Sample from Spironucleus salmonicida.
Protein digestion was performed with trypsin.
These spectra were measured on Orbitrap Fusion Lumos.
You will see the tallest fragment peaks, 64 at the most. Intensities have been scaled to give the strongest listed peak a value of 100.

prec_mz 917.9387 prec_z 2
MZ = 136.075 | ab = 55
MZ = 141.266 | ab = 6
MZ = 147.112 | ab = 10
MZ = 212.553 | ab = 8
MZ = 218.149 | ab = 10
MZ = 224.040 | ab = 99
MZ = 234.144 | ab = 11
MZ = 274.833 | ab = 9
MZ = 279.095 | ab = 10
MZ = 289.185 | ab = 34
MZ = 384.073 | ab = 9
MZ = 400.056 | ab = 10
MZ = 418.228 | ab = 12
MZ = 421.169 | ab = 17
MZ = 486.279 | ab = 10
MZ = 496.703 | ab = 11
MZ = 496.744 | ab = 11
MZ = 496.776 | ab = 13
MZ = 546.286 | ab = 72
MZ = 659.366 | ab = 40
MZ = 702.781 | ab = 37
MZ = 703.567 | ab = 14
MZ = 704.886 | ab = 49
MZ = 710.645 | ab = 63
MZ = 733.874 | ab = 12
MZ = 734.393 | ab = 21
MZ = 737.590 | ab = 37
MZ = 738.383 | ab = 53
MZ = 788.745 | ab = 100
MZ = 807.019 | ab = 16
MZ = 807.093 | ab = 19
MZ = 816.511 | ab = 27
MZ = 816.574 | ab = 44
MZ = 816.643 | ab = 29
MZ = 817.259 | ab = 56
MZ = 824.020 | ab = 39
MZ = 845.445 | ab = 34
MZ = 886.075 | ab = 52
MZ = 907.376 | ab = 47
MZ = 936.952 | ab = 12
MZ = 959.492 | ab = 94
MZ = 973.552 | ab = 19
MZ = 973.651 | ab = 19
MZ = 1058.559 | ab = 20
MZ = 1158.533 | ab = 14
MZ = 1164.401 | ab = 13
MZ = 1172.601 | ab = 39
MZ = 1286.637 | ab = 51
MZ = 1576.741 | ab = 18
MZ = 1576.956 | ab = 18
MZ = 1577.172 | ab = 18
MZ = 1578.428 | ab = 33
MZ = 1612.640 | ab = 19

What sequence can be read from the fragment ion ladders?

Precursor (2+) at m/z 917.9387: neutral mass 1833.863 Da.

y ladder (C-terminus first), start = water + proton (19.018):
y1 147.112: +128.094 = K
y2 218.149: +71.037 = A
y3 289.185: +71.036 = A
y4 418.228: +129.043 = E
y5 546.286: +128.058 = Q
y6 659.366: +113.080 = L/I
y7 845.445: +186.079 = W
y8 959.492: +114.047 = N
y9 1058.559: +99.067 = V
y10 1172.601: +114.042 = N
y11 1286.637: +114.036 = N
Interval from the last y ion to the full peptide (MH+): 548.23 = a gap (residues unknown)

Combined: <548.23>NNVNWLQEAAK. These steps give only the mass of each gap. L stands for leucine or isoleucine, which have the same mass.

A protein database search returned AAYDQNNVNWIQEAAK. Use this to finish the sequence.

548.23: AAYDQ, 548.223 by calculation
Peptide mass: 1833.865 Da (calculated).

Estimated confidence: almost certain, 99%
Annotation: 136.075 (imm(Y)) | 147.112 (y1) | 218.149 (y2) | 289.185 (y3) | 418.228 (y4) | 421.169 (b4) | 546.286 (y5) | 659.366 (y6) | 845.445 (y7) | 959.492 (y8) | 1058.559 (y9) | 1172.601 (y10) | 1286.637 (y11)